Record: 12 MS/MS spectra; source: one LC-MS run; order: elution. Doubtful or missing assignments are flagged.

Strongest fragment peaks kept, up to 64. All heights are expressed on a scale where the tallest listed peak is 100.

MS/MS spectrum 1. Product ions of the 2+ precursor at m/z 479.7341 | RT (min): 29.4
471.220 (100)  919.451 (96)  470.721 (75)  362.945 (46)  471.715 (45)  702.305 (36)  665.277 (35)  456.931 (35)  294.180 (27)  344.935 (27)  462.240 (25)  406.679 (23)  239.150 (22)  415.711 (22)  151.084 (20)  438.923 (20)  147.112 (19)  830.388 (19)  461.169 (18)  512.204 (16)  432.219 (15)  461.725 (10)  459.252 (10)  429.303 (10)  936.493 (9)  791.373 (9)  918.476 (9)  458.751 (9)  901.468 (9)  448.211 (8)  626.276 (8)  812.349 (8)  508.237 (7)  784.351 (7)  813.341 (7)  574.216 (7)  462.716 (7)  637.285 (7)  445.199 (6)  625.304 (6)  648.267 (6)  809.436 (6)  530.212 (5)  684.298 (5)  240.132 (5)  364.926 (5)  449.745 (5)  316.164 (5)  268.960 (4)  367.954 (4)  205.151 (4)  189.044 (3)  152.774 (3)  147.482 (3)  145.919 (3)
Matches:
  QKQEEFK + a sodium ion in place of a proton (+21.982 Da) (site open) 0.90
Marked peaks:
471.220 parent-NH3 2+
470.721 parent-H2O 2+
702.305 y5
665.277 b5
294.180 y2
406.679 b6 2+
239.150 b2-H2O
147.112 y1
830.388 y6
812.349 b6
784.351 a6
637.285 a5
445.199 y3
684.298 y5-H2O
240.132 b2-NH3

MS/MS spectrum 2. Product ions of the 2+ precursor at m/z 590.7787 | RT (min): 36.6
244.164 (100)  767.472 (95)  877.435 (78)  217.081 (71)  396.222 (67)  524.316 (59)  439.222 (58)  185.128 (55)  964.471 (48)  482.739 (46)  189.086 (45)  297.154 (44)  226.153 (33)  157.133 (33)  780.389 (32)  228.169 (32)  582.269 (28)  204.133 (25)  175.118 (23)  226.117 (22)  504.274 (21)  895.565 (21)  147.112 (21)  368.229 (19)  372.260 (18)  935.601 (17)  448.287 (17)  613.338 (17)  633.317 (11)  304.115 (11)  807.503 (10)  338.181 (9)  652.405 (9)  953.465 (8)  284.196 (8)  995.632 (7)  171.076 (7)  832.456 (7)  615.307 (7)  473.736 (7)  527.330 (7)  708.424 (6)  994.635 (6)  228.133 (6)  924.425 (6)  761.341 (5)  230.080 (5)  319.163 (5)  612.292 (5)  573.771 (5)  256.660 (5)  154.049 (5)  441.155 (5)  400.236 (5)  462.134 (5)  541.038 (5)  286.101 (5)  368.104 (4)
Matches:
  SESPFEGKN(deam)GK 0.98
Chemical formula: C50H77N13O20
Calculated mass: 1179.5408 Da
Protein's organism: Rattus norvegicus
Marked peaks:
877.435 y8
217.081 b2
439.222 y8 2+
964.471 y9
482.739 y9 2+
189.086 a2
780.389 y7
582.269 parent-NH3 2+
204.133 y2
504.274 y5
147.112 y1
633.317 y6
304.115 b3
615.307 y6-H2O
473.736 y9-H2O 2+
319.163 y3
286.101 b3-H2O

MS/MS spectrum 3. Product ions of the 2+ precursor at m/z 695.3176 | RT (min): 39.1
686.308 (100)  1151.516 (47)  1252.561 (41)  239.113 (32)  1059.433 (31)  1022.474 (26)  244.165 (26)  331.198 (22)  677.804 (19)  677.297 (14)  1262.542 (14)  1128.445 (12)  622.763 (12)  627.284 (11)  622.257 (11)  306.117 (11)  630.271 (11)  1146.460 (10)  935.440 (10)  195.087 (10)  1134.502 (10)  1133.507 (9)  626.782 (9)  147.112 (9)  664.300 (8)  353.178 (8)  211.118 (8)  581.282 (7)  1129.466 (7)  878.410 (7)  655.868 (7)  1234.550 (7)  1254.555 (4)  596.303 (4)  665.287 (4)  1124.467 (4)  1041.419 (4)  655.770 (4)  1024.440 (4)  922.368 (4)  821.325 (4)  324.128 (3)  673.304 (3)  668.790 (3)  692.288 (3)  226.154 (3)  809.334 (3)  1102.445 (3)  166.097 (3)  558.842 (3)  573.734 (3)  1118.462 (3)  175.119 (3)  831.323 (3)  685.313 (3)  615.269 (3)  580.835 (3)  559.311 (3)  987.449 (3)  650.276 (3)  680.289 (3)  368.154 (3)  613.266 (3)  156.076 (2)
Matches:
  HTESGPAELDSPK with a sodium ion in place of a proton (+21.982 Da); the site is not settled 0.90
Protein's organism: Rattus norvegicus
Marked peaks:
686.308 parent-H2O 2+
1151.516 y11
1252.561 y12
239.113 b2
1059.433 b10
1022.474 y10
244.165 y2
331.198 y3
1128.445 b11-H2O
622.763 b12 2+ 13C
627.284 y12 2+ 13C
622.257 b12 2+
1146.460 b11
935.440 y9
1134.502 y11-NH3
1133.507 y11-H2O
626.782 y12 2+
147.112 y1
211.118 a2
581.282 y5
878.410 y8
1234.550 y12-H2O
1041.419 b10-H2O
226.154 y2-H2O
809.334 b8
573.734 b11 2+
1118.462 a11
680.289 b7
368.154 b3
613.266 b12-H2O 2+

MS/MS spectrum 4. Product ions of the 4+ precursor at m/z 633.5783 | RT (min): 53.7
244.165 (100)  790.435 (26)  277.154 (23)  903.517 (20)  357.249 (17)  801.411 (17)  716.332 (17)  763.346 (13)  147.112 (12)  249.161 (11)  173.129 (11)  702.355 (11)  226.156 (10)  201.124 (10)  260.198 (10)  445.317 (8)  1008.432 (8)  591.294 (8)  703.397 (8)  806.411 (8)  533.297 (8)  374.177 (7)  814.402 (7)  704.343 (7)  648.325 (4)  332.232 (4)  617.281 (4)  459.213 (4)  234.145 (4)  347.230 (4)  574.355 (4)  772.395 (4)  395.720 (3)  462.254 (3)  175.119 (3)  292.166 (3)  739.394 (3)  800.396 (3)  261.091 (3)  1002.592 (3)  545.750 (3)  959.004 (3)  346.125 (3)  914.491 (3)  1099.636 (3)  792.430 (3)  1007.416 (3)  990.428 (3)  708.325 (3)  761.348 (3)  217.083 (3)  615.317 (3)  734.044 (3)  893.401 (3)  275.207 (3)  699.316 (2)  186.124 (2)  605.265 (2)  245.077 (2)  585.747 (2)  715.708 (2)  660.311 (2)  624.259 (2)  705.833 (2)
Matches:
  LSNADIHGVHSENGPVLSEELGKK selected as M+1 0.99
Chemical formula: C108H176N32O38
Calculated mass: 2529.2823 Da
Marked peaks:
790.435 y7
903.517 y8
716.332 b14 2+
147.112 y1
173.129 a2
201.124 b2
445.317 y4
703.397 y6
806.411 y23 3+
814.402 b16 2+
332.232 y3
459.213 int. LSEE
574.355 y5
395.720 y7 2+
739.394 y21 3+
1002.592 y9
959.004 y18 2+
346.125 int. SEE
1099.636 y10
275.207 y2
715.708 y20 3+

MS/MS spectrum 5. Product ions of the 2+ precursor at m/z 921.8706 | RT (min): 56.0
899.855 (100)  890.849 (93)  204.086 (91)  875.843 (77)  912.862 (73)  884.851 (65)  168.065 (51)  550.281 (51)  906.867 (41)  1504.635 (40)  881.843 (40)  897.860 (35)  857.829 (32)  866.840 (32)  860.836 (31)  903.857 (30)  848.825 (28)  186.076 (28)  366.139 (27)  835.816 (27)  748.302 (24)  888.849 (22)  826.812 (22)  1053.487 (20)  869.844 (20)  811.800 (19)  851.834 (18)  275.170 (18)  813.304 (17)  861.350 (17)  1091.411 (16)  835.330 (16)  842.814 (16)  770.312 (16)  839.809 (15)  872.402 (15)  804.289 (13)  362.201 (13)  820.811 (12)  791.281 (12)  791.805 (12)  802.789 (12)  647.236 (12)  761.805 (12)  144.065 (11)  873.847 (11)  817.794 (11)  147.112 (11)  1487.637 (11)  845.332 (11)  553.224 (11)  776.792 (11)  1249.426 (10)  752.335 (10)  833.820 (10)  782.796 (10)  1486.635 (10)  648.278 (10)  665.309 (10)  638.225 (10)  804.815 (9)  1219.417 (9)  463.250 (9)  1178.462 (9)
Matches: no reliable match

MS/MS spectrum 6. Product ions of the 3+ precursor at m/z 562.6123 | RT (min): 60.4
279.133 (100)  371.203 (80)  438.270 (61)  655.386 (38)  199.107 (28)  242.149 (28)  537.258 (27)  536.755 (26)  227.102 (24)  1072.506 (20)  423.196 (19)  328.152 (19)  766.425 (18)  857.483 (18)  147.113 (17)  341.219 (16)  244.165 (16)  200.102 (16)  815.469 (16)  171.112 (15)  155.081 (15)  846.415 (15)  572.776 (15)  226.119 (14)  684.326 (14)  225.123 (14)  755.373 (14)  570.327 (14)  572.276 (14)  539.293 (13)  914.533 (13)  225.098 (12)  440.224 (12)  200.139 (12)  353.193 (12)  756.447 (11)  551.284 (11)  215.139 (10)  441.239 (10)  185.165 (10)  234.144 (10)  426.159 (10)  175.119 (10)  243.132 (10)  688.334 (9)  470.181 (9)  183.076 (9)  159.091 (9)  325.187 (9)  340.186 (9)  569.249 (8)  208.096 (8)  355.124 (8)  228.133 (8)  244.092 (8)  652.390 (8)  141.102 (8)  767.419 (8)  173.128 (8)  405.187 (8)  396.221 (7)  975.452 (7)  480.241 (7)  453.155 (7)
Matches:
  LQAQQDAVNIVC(diox)HSK 0.80
Marked peaks:
371.203 y3
242.149 b2
147.113 y1
684.326 b6
225.123 b2-NH3
353.193 y3-H2O
441.239 b4
234.144 y2

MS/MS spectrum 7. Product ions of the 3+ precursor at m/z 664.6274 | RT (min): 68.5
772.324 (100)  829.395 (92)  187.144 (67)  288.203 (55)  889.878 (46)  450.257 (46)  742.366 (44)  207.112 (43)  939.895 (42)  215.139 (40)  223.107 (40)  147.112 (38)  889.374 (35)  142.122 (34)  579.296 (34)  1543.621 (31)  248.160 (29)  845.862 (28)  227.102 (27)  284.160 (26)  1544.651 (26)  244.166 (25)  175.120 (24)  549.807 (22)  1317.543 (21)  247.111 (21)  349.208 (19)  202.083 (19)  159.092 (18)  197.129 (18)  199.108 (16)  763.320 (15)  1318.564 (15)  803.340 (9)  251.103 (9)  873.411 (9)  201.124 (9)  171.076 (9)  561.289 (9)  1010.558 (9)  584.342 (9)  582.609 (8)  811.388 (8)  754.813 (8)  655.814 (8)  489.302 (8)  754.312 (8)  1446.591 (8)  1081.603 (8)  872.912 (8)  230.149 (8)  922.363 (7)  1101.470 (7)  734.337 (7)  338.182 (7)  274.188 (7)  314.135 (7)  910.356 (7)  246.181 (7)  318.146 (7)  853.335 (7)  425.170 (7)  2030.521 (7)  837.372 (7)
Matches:
  ITSFPESESYSYETTTK plus a sodium ion in place of a proton (+21.982 Da), site not determined 0.90
Protein's organism: Rattus norvegicus
Marked peaks:
772.324 y13 2+
829.395 y7
187.144 a2
889.878 y15 2+ 13C
450.257 y4
742.366 y6
939.895 y16 2+
215.139 b2
223.107 int. SY-CO
147.112 y1
889.374 y15 2+
579.296 y5
248.160 y2
845.862 y14 2+
227.102 int. PE
284.160 b3-H2O
1317.543 y11
349.208 y3
197.129 b2-H2O
199.108 int. PE-CO
763.320 y13-H2O 2+
251.103 int. SY
561.289 y5-H2O
811.388 y7-H2O
1446.591 y12
230.149 y2-H2O
314.135 int. PES

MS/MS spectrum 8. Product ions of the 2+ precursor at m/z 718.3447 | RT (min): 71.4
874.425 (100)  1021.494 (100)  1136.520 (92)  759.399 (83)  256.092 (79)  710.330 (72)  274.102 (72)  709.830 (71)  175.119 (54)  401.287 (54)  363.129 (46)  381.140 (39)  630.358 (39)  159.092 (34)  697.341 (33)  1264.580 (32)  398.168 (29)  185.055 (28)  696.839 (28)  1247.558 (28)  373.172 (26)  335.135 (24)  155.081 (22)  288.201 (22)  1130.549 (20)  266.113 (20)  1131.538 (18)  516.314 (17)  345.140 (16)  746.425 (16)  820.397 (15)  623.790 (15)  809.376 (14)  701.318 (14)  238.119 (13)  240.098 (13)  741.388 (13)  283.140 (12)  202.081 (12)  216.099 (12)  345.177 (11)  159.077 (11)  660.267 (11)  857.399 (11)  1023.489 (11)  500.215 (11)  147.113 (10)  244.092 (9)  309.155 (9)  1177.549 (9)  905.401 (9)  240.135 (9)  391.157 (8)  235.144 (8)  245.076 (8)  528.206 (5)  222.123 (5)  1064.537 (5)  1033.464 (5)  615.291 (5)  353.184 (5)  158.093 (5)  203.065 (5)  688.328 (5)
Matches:
  (carb)-KQDFDENDILR 0.90
Chemical formula: C60H94N18O23
Calculated mass: 1434.6739 Da
Marked peaks:
874.425 y7
1021.494 y8
1136.520 y9
759.399 y6
710.330 parent-NH3 2+ 13C
709.830 parent-NH3 2+
175.119 y1
401.287 y3
630.358 y5
1264.580 y10
398.168 b3-NH3
1247.558 y10-NH3
288.201 y2
516.314 y4
623.790 y10-H2O 2+
741.388 y6-H2O
283.140 b2-NH3
216.099 int. QD-CO
660.267 b5-NH3
857.399 y7-NH3
244.092 int. QD
245.076 int. DE
158.093 y1-NH3

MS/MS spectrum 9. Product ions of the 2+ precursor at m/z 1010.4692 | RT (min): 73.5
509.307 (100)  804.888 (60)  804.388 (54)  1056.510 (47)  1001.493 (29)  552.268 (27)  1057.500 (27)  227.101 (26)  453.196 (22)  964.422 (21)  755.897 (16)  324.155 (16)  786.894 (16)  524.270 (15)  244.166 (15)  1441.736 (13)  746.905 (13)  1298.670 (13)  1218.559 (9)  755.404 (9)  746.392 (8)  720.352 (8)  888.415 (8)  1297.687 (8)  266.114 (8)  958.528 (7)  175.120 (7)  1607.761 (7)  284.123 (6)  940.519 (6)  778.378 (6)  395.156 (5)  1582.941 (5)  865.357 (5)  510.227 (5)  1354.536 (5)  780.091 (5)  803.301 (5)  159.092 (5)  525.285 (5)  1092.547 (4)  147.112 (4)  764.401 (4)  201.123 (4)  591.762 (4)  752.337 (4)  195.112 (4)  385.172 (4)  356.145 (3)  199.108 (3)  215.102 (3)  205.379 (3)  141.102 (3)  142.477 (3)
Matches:
  EGPEPPEEVPAPTT(ph)PPAPK 0.80
  EGPEPPEEVPAPT(ph)TPPAPK 0.15
Marked peaks under the best match:
509.307 y5
804.888 y15 2+ 13C
804.388 y15 2+
1056.510 y10
552.268 int. PPEEV
227.101 int. PE
453.196 int. EPPE
964.422 b9
324.155 int. PEP
244.166 y2
755.404 y15-H3PO4 2+
888.415 y8
266.114 b3-H2O
958.528 y10-H3PO4
1607.761 y15
284.123 b3
395.156 b4-H2O
865.357 b8
147.112 y1
195.112 int. PP
356.145 int. PEE
199.108 int. PT

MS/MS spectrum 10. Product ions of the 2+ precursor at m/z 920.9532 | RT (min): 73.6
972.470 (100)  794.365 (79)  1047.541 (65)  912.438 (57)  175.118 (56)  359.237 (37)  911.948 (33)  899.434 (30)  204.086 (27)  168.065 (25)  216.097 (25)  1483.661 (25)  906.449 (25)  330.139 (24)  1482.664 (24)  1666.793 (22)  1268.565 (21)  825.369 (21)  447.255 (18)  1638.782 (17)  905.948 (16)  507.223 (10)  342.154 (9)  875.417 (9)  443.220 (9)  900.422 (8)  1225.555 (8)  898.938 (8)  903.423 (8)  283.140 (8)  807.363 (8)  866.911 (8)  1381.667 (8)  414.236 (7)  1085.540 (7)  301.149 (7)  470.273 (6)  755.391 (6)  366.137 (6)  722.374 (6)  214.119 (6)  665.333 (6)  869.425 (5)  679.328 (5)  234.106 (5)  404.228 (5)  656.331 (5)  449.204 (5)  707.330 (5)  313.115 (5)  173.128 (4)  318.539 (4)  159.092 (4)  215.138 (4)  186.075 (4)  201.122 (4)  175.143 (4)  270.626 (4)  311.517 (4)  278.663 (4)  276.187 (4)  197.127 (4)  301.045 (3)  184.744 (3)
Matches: unassigned

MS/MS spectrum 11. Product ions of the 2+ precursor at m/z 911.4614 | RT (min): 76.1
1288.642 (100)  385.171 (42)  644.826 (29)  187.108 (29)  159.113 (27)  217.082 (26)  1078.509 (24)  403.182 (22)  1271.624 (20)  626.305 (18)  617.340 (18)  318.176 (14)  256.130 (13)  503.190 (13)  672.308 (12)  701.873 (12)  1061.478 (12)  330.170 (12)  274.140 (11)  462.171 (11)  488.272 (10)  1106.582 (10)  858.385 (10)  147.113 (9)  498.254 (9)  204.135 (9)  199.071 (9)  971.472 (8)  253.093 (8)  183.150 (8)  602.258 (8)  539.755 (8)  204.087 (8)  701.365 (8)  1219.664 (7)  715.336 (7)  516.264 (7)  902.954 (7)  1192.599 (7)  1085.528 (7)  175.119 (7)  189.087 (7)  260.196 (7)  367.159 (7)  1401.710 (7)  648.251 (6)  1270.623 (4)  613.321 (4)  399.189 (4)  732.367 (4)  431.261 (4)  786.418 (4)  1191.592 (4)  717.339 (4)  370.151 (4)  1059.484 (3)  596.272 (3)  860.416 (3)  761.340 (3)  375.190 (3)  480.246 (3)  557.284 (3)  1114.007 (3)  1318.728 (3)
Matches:
  YSHDVLSEQNFQILK selected as M+1 0.80
Marked peaks:
503.190 b4
1106.582 y9
147.113 y1
602.258 b5
1219.664 y10
715.336 b6
260.196 y2
370.151 b3-H2O
1059.484 b9
1318.728 y11

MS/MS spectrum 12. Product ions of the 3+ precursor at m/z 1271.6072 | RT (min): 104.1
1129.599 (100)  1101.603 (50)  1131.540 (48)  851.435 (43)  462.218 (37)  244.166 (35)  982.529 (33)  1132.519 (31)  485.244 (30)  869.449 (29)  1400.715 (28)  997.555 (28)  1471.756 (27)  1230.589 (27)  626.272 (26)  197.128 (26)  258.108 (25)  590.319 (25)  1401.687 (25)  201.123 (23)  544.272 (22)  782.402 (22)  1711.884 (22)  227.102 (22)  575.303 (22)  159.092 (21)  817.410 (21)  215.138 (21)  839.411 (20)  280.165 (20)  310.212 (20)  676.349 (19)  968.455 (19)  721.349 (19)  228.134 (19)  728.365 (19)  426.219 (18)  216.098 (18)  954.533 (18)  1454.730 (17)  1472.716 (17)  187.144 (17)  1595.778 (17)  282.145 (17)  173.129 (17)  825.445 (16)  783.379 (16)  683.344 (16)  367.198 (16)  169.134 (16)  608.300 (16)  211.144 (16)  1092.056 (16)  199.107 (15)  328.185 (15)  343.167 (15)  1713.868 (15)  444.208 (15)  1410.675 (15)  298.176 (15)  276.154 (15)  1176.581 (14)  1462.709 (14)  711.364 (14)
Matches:
  LTLACGGIALN(deam)SFDDLNPDCLGHAGLVYEYTLGEEK 0.55
  LTLACGGIALNSFDDLN(deam)PDCLGHAGLVYEYTLGEEK 0.20
  LTLACGGIALNSFDDLNPDCLGHAGLVYEYTLGEEK selected as M+1 0.15
Protein's organism: Rattus norvegicus
Marked peaks under the best match:
462.218 y4
1230.589 y10
197.128 b2-H2O
575.303 y5
215.138 b2
839.411 y7
310.212 b3-H2O
676.349 y6
968.455 y8
228.134 int. GGI
187.144 a2
444.208 y4-H2O
276.154 y2

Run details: Species: Rattus norvegicus. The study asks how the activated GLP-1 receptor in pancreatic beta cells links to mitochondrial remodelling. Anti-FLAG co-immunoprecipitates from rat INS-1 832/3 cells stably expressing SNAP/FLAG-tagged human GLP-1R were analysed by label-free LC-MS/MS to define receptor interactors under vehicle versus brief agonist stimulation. Sample details: material: beta cell line (insulinoma cells); extract: anti-FLAG co-immunoprecipitate, on-bead tryptic digest. The proteins underwent trypsin digestion. Precursors were fragmented using HCD; instrument: Q Exactive.